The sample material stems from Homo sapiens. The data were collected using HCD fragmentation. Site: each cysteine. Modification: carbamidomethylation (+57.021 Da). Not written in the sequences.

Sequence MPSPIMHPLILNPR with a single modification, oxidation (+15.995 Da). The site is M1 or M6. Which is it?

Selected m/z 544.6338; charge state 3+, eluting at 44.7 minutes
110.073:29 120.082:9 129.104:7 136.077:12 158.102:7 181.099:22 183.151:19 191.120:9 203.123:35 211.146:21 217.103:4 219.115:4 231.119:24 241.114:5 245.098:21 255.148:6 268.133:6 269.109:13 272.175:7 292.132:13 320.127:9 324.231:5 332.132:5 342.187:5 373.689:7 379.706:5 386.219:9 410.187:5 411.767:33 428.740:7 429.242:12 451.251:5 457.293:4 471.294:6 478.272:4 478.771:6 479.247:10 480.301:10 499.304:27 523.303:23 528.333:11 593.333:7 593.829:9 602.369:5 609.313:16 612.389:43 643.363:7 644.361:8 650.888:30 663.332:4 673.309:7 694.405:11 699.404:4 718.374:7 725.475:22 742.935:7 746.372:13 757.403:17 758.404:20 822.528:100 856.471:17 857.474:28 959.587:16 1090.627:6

A fit to b_2 at 245.098, y_11^2+ at 650.888 and y_12^2+ at 694.405 is obtained with M1 and not with M6. M1 is the modified position, so the peptide reads M[Oxidation]PSPIMHPLILNPR.

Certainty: 0.99
Marked peaks: 822.528 y_7; 612.389 y_5; 411.767 y_7^2+; 650.888 y_11^2+; 110.073 immonium H; 499.304 y_4; 523.303 precursor-64^3+; 725.475 y_6; 181.099 b_2-64; 211.146 int PI; 245.098 b_2; 183.151 int PI-28; 959.587 y_8; 609.313 b_6-64; 746.372 b_7-64; 269.109 int MH; 694.405 y_12^2+; 479.247 int PIMH; 480.301 y_8^2+; 386.219 y_3; 272.175 y_2; 742.935 y_13^2+; 673.309 b_6; 255.148 y_2-17; 1090.627 y_9; 268.133 b_3-64; 332.132 b_3; 241.114 int MH-28; 324.231 int PLI; 342.187 int PIM; 663.332 int PSPIMH; 217.103 a_2; 478.272 b_5-64